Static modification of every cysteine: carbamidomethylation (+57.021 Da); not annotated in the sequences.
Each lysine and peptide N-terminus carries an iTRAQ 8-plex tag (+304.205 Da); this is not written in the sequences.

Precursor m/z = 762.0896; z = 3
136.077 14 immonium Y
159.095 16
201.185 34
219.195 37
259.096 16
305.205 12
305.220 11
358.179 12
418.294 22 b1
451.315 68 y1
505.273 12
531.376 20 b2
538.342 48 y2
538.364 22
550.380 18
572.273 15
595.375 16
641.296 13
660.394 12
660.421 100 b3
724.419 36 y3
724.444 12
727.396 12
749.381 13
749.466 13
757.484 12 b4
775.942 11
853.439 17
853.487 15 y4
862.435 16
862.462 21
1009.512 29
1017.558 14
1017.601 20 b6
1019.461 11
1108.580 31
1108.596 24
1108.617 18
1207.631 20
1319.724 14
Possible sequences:
1. LLEPPYVDSLEWSK (low, 50%)
2. LLEPPYVDSIEWSK (low, 50%)
The sequence fits with Ile and with Leu.

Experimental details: Sample species: Arachis hypogaea. Sample conditions: run type: fraction series; material: shell; extract: high-pH reversed-phase peptide fraction; itraq channels: mixed treatment conditions. Proteins were proteolysed with trypsin. Spectrometer: TripleTOF 5600.